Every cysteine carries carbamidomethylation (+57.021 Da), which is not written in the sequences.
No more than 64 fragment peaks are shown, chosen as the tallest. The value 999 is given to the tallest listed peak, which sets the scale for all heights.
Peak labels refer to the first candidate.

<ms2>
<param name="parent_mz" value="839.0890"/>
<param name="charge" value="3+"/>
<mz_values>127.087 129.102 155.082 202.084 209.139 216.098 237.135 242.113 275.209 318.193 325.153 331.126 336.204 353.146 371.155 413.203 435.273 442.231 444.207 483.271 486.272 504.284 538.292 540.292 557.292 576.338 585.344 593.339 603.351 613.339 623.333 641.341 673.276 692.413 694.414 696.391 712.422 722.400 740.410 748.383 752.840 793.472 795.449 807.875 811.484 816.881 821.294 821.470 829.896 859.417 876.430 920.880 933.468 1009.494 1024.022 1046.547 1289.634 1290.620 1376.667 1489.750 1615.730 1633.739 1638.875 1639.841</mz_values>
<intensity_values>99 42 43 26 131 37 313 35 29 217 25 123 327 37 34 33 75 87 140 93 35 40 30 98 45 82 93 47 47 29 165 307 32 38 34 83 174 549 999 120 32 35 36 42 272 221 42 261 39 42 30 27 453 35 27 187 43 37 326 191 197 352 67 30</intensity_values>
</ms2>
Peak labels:
y2 +KK 275.209
y5 +SDV 576.338
y7 +GD 748.383
y8 +Q 876.430
y9 +G 933.468
y10 +I 1046.547
y12 +NE 1289.634
y13 +S 1376.667
y14 +I 1489.750
b2 +GP 155.082
b3 +S 242.113
b4 +E 371.155
b16 1639.841
y1-H2O 129.102
b4-H2O 353.146
b10-NH3 1009.494
a2 127.087
int NTD 331.126
int PSEV 413.203
int INTD 444.207
First choice: GPSEVINTDIISNEIGQGDSDVKK 0.99
PTMs: none
Calculated mass: 2514.2449 Da
Share of listed intensity explained: 26%
Bonds covered: 12 of 23
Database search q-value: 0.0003
Precursor neutral mass: 2514.245 Da
Residues the ladder does not order: G1-P2, V5-I10, N13-E14, G18-D19, S20-V22

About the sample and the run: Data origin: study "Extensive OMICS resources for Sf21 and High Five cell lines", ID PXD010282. Species in the dataset: Spodoptera frugiperda and Trichoplusia ni. Experimental condition: strain: High Five; material: cells; extract: tryptic peptides, high pH reversed-phase prefractionated; method: MaxQuant Andromeda peak list, HCD FTMS. Digested with trypsin. The peak lists were processed by MaxQuant, which moves fragments of known charge to their 1+ m/z.